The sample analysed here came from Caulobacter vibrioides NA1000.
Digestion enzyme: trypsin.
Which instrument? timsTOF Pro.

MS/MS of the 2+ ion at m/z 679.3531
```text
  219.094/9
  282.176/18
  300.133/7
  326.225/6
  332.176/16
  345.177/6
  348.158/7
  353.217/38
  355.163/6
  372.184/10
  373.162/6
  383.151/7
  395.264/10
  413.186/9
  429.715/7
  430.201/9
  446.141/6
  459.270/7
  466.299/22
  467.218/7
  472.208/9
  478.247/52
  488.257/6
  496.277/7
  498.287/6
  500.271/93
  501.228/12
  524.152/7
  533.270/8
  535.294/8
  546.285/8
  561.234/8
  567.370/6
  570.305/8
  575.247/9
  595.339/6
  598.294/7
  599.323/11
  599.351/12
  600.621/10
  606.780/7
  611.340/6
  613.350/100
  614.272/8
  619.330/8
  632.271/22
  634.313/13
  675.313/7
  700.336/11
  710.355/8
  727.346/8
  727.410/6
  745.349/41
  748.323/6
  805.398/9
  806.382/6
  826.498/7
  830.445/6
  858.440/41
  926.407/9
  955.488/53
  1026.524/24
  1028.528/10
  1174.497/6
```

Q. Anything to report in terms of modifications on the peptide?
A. The answer is no.

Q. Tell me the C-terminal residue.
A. Glutamate [E].

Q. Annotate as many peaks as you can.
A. 613.350 [y(6)]; 500.271 [y(5)]; 955.488 [b(9)]; 745.349 [b(7)]; 858.440 [b(8)]; 353.217 [int(PALA)]; 1026.524 [b(10)]; 632.271 [b(6)]; 332.176 [y(3)]; 395.264 [int(AIIP)]; 219.094 [y(2)]; 727.346 [b(7)-H2O]; 561.234 [b(5)]; 614.272 [b(6)-H2O]; 830.445 [a(8)]; 595.339 [y(6)-H2O]

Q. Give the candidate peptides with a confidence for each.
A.
1. MQSDVAIIPALAE: very high, 99%

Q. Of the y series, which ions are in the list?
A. y2, y3, y5 and y6.